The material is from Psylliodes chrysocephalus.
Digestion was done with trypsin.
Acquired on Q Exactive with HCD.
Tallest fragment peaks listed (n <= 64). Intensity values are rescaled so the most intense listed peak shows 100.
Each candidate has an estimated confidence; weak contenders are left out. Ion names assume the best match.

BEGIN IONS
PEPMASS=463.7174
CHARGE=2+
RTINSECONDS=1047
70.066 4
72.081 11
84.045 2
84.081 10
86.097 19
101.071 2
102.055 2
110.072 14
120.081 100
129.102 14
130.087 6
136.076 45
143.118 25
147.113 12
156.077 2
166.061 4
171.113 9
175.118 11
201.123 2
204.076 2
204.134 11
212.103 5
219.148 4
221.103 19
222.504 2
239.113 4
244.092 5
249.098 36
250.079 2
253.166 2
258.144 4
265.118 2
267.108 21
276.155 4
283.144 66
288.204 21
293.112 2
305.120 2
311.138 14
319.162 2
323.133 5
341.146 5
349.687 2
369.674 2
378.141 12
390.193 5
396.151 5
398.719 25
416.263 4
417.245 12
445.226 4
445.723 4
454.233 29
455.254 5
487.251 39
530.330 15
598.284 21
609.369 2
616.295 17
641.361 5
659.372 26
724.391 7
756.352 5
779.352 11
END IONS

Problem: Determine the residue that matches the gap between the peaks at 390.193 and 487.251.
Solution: Measured gap 97.058 versus residue mass 97.053: a match to proline (P).

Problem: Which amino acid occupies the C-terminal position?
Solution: K, lysine.

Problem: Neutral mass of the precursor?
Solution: It comes to 925.420 Da, via (m/z − 1.00728) × 2.

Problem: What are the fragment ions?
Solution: 147.113 (y1 +K), 276.155 (y2 +E), 390.193 (y3 +N), 487.251 (y4 +P), 616.295 (y5 +E), 779.352 (y6 +Y), 311.138 (b2 +FY), 129.102 (y1-H2O), 130.087 (y1-NH3), 258.144 (y2-H2O), 598.284 (y5-H2O), 283.144 (a2), 212.103 (int PN), 244.092 (int NE), 265.118 (int YE-CO), 293.112 (int YE), 323.133 (int EPN-H2O), 341.146 (int EPN), 70.066 (imm. P), 84.045 (imm. E-H2O), 84.081 (imm. K-NH3), 102.055 (imm. E), 120.081 (imm. F), 136.076 (imm. Y)

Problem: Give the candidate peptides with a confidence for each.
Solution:
#1 FYEPNEK (almost certain)
Looks chimeric with: EHELELR/2 at m/z 463.24, with 175.118 (y1), 267.108 (b2), 288.204 (y2), 396.151 (b3), 417.245 (y3), 530.330 (y4), 659.372 (y5)